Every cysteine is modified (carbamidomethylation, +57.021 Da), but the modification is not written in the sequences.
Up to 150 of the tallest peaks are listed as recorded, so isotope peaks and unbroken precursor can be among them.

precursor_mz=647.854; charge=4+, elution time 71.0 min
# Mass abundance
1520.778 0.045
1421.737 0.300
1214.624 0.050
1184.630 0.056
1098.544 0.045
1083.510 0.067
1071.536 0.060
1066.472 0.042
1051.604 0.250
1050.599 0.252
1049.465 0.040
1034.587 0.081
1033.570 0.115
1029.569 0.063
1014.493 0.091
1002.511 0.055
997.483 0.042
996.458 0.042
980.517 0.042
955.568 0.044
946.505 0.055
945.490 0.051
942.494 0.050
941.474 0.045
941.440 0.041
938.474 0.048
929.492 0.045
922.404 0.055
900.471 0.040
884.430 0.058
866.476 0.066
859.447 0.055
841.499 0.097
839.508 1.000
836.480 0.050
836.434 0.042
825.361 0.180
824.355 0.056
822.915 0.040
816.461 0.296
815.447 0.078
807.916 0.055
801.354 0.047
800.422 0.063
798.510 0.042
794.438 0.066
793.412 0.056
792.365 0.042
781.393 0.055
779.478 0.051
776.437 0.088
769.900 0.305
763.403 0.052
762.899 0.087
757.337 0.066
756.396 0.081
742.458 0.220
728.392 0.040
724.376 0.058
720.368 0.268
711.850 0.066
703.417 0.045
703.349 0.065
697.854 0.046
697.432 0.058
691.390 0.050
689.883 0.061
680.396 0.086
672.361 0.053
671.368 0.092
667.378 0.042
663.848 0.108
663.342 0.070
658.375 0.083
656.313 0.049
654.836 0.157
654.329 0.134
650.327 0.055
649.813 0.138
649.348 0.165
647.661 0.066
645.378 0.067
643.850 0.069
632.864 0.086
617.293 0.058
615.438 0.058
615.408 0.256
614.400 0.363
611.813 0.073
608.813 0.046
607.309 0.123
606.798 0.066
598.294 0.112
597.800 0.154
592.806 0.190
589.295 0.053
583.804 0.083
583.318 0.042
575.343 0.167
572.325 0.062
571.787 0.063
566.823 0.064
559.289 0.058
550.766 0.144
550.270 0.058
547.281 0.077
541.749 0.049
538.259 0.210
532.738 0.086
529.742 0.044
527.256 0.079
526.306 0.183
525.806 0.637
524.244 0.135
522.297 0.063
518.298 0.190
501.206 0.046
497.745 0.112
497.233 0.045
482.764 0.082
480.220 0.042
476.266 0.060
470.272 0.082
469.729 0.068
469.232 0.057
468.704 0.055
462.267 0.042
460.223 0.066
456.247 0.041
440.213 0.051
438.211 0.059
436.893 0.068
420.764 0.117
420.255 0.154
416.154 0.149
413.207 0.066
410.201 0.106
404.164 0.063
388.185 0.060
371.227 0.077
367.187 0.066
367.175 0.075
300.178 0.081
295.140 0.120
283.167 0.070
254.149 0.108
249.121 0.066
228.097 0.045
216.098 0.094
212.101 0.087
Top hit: QGIQDYHIGSILNVPNPGAPTLKR [strong]
Formula: C115H186N34O34
Share of listed intensity explained: 46%
Bonds covered: 8 of 23
Protein match: beta-glucosidase (SAMN05444388_101370, A0A1M5GE14)
Order taken from the database: Q1-S10, P15-N16, G18-A19, P20-R24
Matched peaks: 212.101 -> internal-PN; 371.227 -> internal-IGSI; 410.201 -> b4-NH3; 416.154 -> internal-DYH; 420.255 -> y8^2+; 469.232 -> b8-H2O^2+; 469.729 -> b8-NH3^2+; 497.745 -> b9-H2O^2+; 524.244 -> b5-H2O; 525.806 -> y10^2+; 526.306 -> y10^2+ iso1; 541.749 -> b10-NH3^2+; 550.270 -> b10^2+; 566.823 -> y11-NH3^2+; 575.343 -> y11^2+; 597.800 -> b11-H2O^2+; 598.294 -> b11-NH3^2+; 606.798 -> b11^2+; 614.400 -> y5; 615.408 -> y5 iso1; 654.329 -> b12-H2O^2+; 654.836 -> b12-NH3^2+; 663.342 -> b12^2+; 663.848 -> b12^2+ iso1; 680.396 -> y13-NH3^2+; 711.850 -> b13-NH3^2+; 720.368 -> b13^2+; 742.458 -> y7; 769.900 -> b14^2+; 824.355 -> b7-H2O; 825.361 -> b7-NH3; 839.508 -> y8; 1033.570 -> y10-NH3; 1050.599 -> y10; 1051.604 -> y10 iso1; 1421.737 -> b13-H2O; 1520.778 -> b14-H2O

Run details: The sample comes from Flavobacterium johnsoniae. Conditions of this sample: medium: CYE medium. Proteins were cut into peptides with trypsin. Which instrument? timsTOF Pro.